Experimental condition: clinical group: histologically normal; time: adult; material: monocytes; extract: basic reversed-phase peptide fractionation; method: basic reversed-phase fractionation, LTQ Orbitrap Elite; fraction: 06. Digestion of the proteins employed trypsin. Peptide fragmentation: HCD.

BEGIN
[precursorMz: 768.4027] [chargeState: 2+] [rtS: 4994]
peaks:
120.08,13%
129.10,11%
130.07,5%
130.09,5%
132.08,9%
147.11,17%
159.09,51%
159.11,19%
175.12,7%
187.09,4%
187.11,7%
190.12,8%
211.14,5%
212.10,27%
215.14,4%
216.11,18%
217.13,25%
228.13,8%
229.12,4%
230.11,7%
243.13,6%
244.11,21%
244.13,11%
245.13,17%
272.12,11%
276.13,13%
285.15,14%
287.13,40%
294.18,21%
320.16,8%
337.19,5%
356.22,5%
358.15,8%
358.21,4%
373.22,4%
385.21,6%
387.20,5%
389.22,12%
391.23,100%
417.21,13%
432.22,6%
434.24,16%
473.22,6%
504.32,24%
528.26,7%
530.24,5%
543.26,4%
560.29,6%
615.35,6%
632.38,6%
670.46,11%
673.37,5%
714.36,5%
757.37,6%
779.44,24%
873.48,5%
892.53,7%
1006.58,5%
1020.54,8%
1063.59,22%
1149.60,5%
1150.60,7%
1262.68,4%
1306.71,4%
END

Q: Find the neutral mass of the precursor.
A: By the relation M = (m/z − 1.00728) × 2, M is 1534.791 Da.

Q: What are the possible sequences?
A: {"[Carbamyl]-SVGWGNIFQLPFK": "99%"}

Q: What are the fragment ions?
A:
120.08,Imm-F
129.10,y1-H2O
130.09,y1-NH3
147.11,y1
159.09,Imm-W
211.14,int(LP)
212.10,b2-H2O
216.11,int(GW-CO)
217.13,int(PF-CO)
228.13,int(NI)
230.11,b2
244.11,int(GW)
245.13,int(PF)
276.13,int(FQ)
285.15,int(GNI)
287.13,b3
294.18,y2
358.15,int(WGN)
358.21,int(LPF)
373.22,y3-H2O
389.22,int(IFQ)
391.23,y3
432.22,int(GNIF)
473.22,b4
504.32,y4
530.24,b5
615.35,y5-NH3
632.38,y5
757.37,b7
779.44,y6
892.53,y7
1063.59,y9

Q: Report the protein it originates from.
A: Protein unc-93 homolog B1 (UNC93B1, Q9H1C4), residues 321 to 333.

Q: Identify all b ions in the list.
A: b2, b3, b4, b5 and b7.

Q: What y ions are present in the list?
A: y1, y2, y3, y4, y5, y6, y7 and y9.

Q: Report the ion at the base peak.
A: The signal at m/z 391.23 corresponds to y3, namely the last 3 residues (PFK), charge 1+.